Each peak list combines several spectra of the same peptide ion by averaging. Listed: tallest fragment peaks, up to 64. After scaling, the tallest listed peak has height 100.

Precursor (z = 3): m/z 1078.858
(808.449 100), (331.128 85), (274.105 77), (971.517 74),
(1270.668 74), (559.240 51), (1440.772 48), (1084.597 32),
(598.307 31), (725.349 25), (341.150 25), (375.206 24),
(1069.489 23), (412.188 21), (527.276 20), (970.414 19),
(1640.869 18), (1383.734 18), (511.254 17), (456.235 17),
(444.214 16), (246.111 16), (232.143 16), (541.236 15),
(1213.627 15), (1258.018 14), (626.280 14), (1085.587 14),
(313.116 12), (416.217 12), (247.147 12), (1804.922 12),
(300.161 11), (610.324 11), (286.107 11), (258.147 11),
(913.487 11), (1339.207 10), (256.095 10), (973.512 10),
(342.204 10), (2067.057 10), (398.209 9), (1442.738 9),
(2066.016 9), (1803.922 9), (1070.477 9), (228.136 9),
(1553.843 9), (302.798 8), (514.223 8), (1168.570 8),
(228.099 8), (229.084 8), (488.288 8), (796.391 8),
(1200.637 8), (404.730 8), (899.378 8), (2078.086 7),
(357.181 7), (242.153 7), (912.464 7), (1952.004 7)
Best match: [+58.0055]-TDGLDPDQAVVDFYSLGLGEIYPIAASHGR - firm
Mods: carboxymethylation on the N-terminus
Chemical formula: C144H216N36O49
Theoretical neutral mass: 3233.5517 Da
Bond coverage: 16 of 29
Protein: GTPase Der (der, P0A6P5)
Residues whose order the peaks leave open: T1-V10, D12-F13, P23-I24, S27-H28, G29-R30
Assignments:
808.449 y(8)
971.517 y(9)
1270.668 y(12)
1440.772 y(14)
1084.597 y(10)
598.307 y(6)
341.150 internal-PDQ
412.188 internal-PDQA
527.276 y(5)
1640.869 y(16)
1383.734 y(13)
511.254 internal-FYSL
456.235 y(4)
232.143 y(2)
1213.627 y(11)
1085.587 y(10) M+1
1804.922 y(17) M+1
300.161 internal-LGE
610.324 internal-PDQAVV
258.147 internal-SLG
2066.016 y(19)
1803.922 y(17)
1070.477 b(10)
228.136 internal-GLG
1553.843 y(15)
404.730 y(8)^2
357.181 internal-GLGE

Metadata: The analysed material came from Escherichia coli. Ion dissociation was performed by HCD.